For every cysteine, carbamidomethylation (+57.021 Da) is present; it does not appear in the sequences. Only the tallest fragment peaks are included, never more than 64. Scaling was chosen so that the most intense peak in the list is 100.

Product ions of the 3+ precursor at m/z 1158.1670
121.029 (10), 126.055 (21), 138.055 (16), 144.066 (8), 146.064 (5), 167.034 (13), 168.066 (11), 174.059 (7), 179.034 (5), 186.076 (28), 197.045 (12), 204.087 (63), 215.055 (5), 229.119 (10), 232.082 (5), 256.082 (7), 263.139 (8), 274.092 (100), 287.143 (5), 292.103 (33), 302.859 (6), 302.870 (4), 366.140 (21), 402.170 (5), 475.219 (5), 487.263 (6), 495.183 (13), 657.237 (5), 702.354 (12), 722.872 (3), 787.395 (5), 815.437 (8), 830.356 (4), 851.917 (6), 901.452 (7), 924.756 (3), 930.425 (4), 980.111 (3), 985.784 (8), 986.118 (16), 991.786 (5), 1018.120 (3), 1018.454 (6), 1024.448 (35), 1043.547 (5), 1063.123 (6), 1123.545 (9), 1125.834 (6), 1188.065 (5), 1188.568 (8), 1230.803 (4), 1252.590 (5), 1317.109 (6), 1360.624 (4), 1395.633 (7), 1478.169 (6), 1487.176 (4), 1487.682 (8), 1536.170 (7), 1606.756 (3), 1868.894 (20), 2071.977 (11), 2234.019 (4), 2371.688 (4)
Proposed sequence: [Acetyl]-MLDPS[Phospho]SSEEESDEIVEEESGKEVLGSAPSGAR
Est. probability: 0.55
Alternative assignments: [Acetyl]-MLDPSS[Phospho]SEEESDEIVEEESGKEVLGSAPSGAR (0.40); [Acetyl]-MLDPSSS[Phospho]EEESDEIVEEESGKEVLGSAPSGAR (0.05)
The fragments leave the site open.
Neutral mass: 3471.479 Da
Identified fragments, taking the likeliest candidate:
y5	487.263
y8	702.354
y9	815.437
y11	1043.547
y15^2	722.872
y16^2	787.395
y17^2	851.917
y18^2	901.452
y22^2	1123.545
y23^2	1188.065
y24^2	1252.590
y25^2	1317.109
y26^2	1360.624
y29^2	1536.170
y29^3	1024.448
b1	174.059
b2	287.143
b3	402.170
y27-NH3^2	1395.633
y29-H3PO4^2	1487.176
a1	146.064
y23^2 iso1	1188.568
y29-H3PO4^2 iso1	1487.682

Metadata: The biological source of the sample is Homo sapiens. Proteins were subjected to digestion with trypsin. How were the spectra acquired? On Q Exactive HF, using HCD.